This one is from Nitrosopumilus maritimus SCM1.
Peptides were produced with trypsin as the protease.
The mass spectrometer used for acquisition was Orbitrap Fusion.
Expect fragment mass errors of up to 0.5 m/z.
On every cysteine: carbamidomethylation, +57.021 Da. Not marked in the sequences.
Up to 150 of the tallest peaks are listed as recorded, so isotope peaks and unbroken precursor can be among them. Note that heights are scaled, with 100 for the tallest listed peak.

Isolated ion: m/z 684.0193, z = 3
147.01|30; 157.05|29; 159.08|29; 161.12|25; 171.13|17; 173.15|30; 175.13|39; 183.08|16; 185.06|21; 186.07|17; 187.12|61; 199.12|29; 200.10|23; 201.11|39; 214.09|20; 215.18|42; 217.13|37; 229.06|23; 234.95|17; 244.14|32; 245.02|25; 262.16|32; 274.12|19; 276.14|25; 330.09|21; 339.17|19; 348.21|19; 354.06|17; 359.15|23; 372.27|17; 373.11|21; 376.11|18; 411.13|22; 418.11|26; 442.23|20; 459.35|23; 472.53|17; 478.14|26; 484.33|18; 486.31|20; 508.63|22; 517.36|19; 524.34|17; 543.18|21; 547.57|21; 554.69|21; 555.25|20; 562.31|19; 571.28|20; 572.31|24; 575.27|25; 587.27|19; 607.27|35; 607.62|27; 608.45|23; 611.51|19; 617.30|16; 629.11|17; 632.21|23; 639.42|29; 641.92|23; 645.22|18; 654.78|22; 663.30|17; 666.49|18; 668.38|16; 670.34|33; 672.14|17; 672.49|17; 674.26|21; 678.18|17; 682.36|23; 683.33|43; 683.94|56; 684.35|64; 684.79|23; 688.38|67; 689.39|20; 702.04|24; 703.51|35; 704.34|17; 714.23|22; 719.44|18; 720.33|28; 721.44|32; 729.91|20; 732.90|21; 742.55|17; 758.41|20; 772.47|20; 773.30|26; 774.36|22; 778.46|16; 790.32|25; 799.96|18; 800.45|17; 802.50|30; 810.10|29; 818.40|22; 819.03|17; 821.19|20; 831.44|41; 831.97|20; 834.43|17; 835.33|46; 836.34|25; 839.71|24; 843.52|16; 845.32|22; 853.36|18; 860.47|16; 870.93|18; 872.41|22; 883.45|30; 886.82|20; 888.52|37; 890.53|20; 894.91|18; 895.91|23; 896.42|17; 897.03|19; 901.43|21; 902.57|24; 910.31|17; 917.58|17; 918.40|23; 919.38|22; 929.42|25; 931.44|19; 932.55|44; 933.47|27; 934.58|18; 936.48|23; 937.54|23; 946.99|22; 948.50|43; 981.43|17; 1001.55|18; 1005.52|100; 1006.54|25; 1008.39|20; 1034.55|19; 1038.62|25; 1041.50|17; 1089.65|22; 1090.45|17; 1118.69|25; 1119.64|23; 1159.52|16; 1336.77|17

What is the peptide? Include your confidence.
QIADFLPFLGLDIESEDK (prob. 0.99)

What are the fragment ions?
y1: 147.01
y2: 262.16
y4: 478.14
y5: 607.27
y6: 720.33
y7: 835.33
y8: 948.50
y9: 1005.52
b5: 575.27
b6: 688.38
b8: 932.55
y7-17: 818.40
y8-17: 931.44
b6-18: 670.34
b6 13C: 689.39
y7 13C: 836.34
b8 13C: 933.47
y9 13C: 1006.54

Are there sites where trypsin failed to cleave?
It has none.

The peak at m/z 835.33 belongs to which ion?
The ion at m/z 835.33 is y7, corresponding to the last 7 residues (DIESEDK), charge 1+.